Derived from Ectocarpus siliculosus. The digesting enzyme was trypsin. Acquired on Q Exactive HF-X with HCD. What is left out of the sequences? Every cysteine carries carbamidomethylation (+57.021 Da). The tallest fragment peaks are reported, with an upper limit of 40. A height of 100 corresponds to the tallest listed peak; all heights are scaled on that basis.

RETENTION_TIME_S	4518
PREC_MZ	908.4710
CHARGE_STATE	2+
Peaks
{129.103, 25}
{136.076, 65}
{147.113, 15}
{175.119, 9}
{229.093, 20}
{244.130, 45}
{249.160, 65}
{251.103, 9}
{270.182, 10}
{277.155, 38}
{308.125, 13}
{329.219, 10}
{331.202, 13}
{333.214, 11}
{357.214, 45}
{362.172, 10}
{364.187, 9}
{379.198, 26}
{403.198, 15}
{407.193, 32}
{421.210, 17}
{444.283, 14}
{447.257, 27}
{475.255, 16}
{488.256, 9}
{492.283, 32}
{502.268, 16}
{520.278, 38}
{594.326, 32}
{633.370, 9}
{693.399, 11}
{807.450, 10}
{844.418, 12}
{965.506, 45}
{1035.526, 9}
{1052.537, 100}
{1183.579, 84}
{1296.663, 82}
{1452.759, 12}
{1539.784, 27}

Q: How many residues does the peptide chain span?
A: 17 amino acid residues.

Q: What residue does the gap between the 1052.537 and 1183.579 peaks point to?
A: The interval measures 131.042 and matches methionine (M), residue mass 131.040.

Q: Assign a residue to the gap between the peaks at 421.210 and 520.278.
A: The interval measures 99.068 and matches valine (V), residue mass 99.068.

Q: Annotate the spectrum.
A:
y1 +K	147.113
y3 +SV	333.214
y4 +N	447.257
y5 +F	594.326
y6 +V	693.399
y9 +GTN	965.506
y10 +S	1052.537
y11 +M	1183.579
y12 +L	1296.663
y14 +GV	1452.759
y15 +S	1539.784
b2 +IY	277.155
b3 +S	364.187
b4 +G	421.210
b5 +V	520.278
y1-18	129.103
b4-18	403.198
b5-18	502.268
a2	249.160
a5	492.283
int SGV	244.130
int YS	251.103
int GVL	270.182
int YSG	308.125
int SGVL	357.214
int YSGV	407.193
Imm-Y	136.076

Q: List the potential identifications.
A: IYSGVLMSGTNVFNSVK
Match confidence: 99%

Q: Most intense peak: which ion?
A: mz=1052.537; ion=y10; description=the last 10 residues (SGTNVFNSVK), charge 1+

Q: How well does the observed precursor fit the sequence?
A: Calculated m/z 908.4691 implies an error of +2.1 ppm.

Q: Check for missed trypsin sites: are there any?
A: Zero.